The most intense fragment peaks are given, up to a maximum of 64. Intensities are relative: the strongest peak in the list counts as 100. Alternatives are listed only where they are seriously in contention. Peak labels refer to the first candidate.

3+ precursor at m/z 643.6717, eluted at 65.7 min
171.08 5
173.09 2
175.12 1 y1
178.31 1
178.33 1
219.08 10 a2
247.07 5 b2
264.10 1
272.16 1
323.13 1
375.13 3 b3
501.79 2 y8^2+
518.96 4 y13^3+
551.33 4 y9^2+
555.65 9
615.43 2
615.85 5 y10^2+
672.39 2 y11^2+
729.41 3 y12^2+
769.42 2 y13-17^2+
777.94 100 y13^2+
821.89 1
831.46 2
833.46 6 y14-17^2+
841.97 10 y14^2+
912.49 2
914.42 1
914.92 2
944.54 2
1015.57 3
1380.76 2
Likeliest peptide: DMQPNLEVIYRPNAIR, probability 0.99
Theoretical neutral mass: 1927.9938 Da
Precursor error: -0.3 ppm
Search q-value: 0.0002

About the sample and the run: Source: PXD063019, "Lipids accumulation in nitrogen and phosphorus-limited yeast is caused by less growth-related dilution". The study covers Yarrowia lipolytica and Rhodotorula toruloides. Conditions of this sample: strain: IFO0880; material: cells; method: label-free data-dependent acquisition, Orbitrap Fusion Lumos. Proteolysis was carried out with trypsin. Fragmentation mode: HCD.